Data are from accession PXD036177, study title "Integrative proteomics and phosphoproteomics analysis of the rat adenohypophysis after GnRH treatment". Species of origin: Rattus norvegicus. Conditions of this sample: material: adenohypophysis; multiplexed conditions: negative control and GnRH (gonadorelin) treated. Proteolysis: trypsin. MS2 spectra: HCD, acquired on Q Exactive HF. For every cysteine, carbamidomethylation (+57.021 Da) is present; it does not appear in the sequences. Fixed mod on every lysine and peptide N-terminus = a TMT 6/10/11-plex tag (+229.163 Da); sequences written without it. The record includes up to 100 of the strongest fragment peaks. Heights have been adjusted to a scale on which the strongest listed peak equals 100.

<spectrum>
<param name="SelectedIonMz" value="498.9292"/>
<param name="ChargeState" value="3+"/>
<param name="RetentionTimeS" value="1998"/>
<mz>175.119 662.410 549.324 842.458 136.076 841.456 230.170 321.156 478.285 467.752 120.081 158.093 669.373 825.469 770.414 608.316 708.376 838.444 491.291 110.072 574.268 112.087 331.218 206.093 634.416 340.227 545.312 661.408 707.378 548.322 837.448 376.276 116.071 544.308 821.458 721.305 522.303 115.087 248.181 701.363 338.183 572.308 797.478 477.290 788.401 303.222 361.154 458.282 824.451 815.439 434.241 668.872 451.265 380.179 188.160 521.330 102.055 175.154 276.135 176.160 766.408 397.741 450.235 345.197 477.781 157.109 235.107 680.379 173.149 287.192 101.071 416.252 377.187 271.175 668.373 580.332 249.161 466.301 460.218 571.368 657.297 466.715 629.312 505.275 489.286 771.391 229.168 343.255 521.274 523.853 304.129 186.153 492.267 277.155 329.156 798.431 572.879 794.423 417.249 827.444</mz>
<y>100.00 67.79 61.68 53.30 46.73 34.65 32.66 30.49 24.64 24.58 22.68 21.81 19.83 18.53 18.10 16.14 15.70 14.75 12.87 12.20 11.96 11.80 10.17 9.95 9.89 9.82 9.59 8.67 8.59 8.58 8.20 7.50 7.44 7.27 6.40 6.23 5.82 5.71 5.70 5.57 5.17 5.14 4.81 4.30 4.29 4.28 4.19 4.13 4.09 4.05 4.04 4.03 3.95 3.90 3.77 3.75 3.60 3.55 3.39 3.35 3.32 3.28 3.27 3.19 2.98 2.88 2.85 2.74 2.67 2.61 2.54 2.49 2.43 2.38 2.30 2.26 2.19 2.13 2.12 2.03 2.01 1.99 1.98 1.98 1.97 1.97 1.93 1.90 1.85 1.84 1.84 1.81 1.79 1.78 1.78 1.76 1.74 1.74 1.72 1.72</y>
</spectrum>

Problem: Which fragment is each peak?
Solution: 101.071 -> immonium Q, 102.055 -> immonium E, 112.087 -> immonium R-17, 120.081 -> immonium F, 157.109 -> y1-18, 158.093 -> y1-17, 175.119 -> y1, 230.170 -> whole tag, 345.197 -> b1, 458.282 -> b2, 608.316 -> y5, 701.363 -> b4, 707.378 -> y6, 788.401 -> b5, 794.423 -> y7

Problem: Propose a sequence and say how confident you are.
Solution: DLNESVSAFQR (probable)